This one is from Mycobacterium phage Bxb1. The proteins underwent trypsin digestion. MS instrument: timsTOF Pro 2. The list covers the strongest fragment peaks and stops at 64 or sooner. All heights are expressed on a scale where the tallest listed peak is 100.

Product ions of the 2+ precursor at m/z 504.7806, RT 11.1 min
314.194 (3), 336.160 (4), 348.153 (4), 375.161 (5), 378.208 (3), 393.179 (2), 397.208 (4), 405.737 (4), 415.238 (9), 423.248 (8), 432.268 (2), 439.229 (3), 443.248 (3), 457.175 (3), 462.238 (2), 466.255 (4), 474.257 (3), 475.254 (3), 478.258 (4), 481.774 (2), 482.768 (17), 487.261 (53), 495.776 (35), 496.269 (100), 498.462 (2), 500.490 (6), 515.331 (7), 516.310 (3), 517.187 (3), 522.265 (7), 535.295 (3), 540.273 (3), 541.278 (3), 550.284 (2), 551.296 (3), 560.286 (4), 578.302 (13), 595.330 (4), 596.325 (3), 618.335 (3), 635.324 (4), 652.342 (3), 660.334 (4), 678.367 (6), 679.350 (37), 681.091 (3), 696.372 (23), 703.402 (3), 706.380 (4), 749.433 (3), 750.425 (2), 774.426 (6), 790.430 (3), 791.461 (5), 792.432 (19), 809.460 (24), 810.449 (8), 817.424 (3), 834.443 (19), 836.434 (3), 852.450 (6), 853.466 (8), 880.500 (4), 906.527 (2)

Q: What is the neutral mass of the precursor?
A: From (m/z − 1.00728) × 2 we get 1007.547 Da.

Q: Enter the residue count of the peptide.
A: It has 8 residues.

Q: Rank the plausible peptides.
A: QALTYTRR
Assignment confidence: confident
Other contenders: none in contention

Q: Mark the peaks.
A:
m/z 314.194: y2-NH3
m/z 397.208: b4-NH3
m/z 415.238: y3-NH3
m/z 432.268: y3
m/z 495.776: precursor-H2O++
m/z 496.269: precursor-NH3++
m/z 522.265: internal TYTR
m/z 578.302: y4-NH3
m/z 595.330: y4
m/z 660.334: b6-H2O
m/z 678.367: y5-H2O
m/z 679.350: y5-NH3
m/z 696.372: y5
m/z 791.461: y6-H2O
m/z 792.432: y6-NH3
m/z 809.460: y6
m/z 817.424: b7-NH3
m/z 834.443: b7
m/z 880.500: y7

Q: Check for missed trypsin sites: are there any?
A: 1 missed, following R7.